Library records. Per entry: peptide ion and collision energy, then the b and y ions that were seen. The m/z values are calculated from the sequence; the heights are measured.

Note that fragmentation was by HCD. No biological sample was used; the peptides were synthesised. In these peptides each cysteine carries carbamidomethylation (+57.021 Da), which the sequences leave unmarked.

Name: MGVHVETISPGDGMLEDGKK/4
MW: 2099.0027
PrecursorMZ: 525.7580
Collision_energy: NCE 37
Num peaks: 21
147.113 999 y1+
189.069 71 b2+
275.208 116 y2+
332.229 339 y3+
377.681 110 b7++
425.197 249 b4+
439.226 91 y8++
447.256 288 y4+
477.739 91 b9++
524.265 297 b5+
573.777 477 y11++
576.299 434 y5+
617.293 177 y12++
653.308 249 b6+
689.383 545 y6+
754.355 467 b7+
820.423 160 y7+
867.439 108 b8+
877.445 237 y8+
992.472 123 y9+
1049.493 450 y10+

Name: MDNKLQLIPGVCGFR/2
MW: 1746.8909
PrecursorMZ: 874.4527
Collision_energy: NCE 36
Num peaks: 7
175.119 455 y1+
602.297 188 b5+
792.382 999 y7+
905.466 255 y8+
1018.550 299 y9+
1146.609 443 y10+
1259.693 266 y11+

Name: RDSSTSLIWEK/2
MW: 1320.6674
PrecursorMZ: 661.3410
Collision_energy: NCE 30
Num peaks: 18
147.113 304 y1+
272.135 40 b2+
276.155 284 y2+
374.185 47 b7++
430.727 48 b8++
462.235 434 y3+
523.767 109 b9++
547.247 9 b5+
575.319 84 y4+
588.288 18 b10++
634.279 102 b6+
688.403 11 y5+
747.363 413 b7+
860.447 999 b8+
1046.526 402 b9+
1050.547 21 y9+
1165.573 10 y10+
1175.569 315 b10+

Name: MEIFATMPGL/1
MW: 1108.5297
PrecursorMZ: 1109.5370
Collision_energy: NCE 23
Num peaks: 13
261.090 38 b2+
286.176 314 y3+
374.174 45 b3+
417.217 292 y4+
518.264 55 y5+
521.243 53 b4+
589.301 56 y6+
592.280 160 b5+
693.328 581 b6+
736.370 81 y7+
824.368 999 b7+
921.421 66 b8+
978.442 60 b9+

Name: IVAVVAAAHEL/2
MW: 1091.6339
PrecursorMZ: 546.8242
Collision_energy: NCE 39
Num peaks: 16
132.102 12 y1+
213.160 999 b2+
261.145 22 y2+
284.197 590 b3+
306.161 6 y6++
383.265 69 b4+
398.203 695 y3+
405.229 19 y8++
469.241 181 y4+
482.334 4 b5+
540.278 145 y5+
611.315 196 y6+
710.383 155 y7+
809.452 50 y8+
880.489 111 y9+
979.557 15 y10+